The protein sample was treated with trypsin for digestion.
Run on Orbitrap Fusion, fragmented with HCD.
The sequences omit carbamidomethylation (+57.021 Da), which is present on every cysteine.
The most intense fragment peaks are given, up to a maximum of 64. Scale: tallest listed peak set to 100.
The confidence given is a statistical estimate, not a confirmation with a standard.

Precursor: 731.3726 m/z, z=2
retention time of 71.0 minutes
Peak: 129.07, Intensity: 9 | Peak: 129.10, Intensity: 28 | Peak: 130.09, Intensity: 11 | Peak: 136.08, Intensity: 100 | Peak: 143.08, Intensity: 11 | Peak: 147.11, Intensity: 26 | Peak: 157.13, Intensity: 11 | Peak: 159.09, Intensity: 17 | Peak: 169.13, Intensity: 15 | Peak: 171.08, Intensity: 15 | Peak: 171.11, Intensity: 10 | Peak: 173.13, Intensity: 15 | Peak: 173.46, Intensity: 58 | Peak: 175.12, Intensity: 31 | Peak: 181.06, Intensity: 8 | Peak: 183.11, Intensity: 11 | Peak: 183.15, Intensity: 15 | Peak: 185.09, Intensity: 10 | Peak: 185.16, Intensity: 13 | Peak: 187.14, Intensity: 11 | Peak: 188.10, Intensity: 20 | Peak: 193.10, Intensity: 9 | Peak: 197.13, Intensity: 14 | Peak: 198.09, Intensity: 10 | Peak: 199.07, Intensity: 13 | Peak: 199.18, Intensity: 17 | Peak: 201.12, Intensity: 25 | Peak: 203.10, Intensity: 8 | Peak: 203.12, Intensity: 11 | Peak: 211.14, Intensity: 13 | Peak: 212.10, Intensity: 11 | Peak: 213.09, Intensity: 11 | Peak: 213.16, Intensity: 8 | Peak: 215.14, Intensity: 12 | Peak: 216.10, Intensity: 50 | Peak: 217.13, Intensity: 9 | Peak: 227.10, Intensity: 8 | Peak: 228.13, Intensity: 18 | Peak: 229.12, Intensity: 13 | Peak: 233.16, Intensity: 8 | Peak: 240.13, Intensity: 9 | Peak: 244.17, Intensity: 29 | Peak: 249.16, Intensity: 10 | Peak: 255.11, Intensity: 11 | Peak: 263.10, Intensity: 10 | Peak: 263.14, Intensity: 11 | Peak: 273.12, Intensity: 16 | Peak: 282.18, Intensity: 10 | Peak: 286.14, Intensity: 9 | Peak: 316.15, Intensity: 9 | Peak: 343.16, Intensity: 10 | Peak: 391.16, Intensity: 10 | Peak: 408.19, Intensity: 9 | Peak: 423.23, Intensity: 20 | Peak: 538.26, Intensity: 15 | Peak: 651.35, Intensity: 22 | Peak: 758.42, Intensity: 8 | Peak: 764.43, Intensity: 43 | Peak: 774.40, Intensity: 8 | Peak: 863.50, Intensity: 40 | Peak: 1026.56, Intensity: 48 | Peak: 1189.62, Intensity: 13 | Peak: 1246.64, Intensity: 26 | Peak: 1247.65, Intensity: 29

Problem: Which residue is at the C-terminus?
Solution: R, arginine.

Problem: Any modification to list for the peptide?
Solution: Modifications to report: none.

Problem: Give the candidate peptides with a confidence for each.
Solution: NTGYYVLLDTFR
Confidence: 99%
Competing matches: n/a

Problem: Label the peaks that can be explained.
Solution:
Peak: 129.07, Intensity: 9 ? | Peak: 129.10, Intensity: 28 ? | Peak: 130.09, Intensity: 11 ? | Peak: 136.08, Intensity: 100 imm. Y | Peak: 143.08, Intensity: 11 ? | Peak: 147.11, Intensity: 26 ? | Peak: 157.13, Intensity: 11 ? | Peak: 159.09, Intensity: 17 ? | Peak: 169.13, Intensity: 15 ? | Peak: 171.08, Intensity: 15 ? | Peak: 171.11, Intensity: 10 ? | Peak: 173.13, Intensity: 15 ? | Peak: 173.46, Intensity: 58 ? | Peak: 175.12, Intensity: 31 y1 | Peak: 181.06, Intensity: 8 ? | Peak: 183.11, Intensity: 11 ? | Peak: 183.15, Intensity: 15 ? | Peak: 185.09, Intensity: 10 ? | Peak: 185.16, Intensity: 13 int(VL-CO) | Peak: 187.14, Intensity: 11 ? | Peak: 188.10, Intensity: 20 a2 | Peak: 193.10, Intensity: 9 ? | Peak: 197.13, Intensity: 14 ? | Peak: 198.09, Intensity: 10 b2-H2O | Peak: 199.07, Intensity: 13 b2-NH3 | Peak: 199.18, Intensity: 17 ? | Peak: 201.12, Intensity: 25 int(LD-CO) | Peak: 203.10, Intensity: 8 ? | Peak: 203.12, Intensity: 11 ? | Peak: 211.14, Intensity: 13 ? | Peak: 212.10, Intensity: 11 ? | Peak: 213.09, Intensity: 11 ? | Peak: 213.16, Intensity: 8 int(VL) | Peak: 215.14, Intensity: 12 ? | Peak: 216.10, Intensity: 50 b2 | Peak: 217.13, Intensity: 9 ? | Peak: 227.10, Intensity: 8 ? | Peak: 228.13, Intensity: 18 ? | Peak: 229.12, Intensity: 13 int(LD) | Peak: 233.16, Intensity: 8 ? | Peak: 240.13, Intensity: 9 ? | Peak: 244.17, Intensity: 29 ? | Peak: 249.16, Intensity: 10 ? | Peak: 255.11, Intensity: 11 b3-H2O | Peak: 263.10, Intensity: 10 ? | Peak: 263.14, Intensity: 11 int(YV) | Peak: 273.12, Intensity: 16 b3 | Peak: 282.18, Intensity: 10 ? | Peak: 286.14, Intensity: 9 ? | Peak: 316.15, Intensity: 9 ? | Peak: 343.16, Intensity: 10 ? | Peak: 391.16, Intensity: 10 ? | Peak: 408.19, Intensity: 9 ? | Peak: 423.23, Intensity: 20 y3 | Peak: 538.26, Intensity: 15 y4 | Peak: 651.35, Intensity: 22 y5 | Peak: 758.42, Intensity: 8 ? | Peak: 764.43, Intensity: 43 y6 | Peak: 774.40, Intensity: 8 ? | Peak: 863.50, Intensity: 40 y7 | Peak: 1026.56, Intensity: 48 y8 | Peak: 1189.62, Intensity: 13 y9 | Peak: 1246.64, Intensity: 26 y10 | Peak: 1247.65, Intensity: 29 y10 isotope

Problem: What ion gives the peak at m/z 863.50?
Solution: The peak at m/z 863.50 comes from y7, that is, the last 7 residues (VLLDTFR), charge 1+.

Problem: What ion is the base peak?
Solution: The peak at m/z 136.08 comes from imm. Y, that is, the immonium ion of tyrosine.

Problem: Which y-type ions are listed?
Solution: y1, y3, y4, y5, y6, y7, y8, y9 and y10.

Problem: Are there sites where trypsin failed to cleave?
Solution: There are none.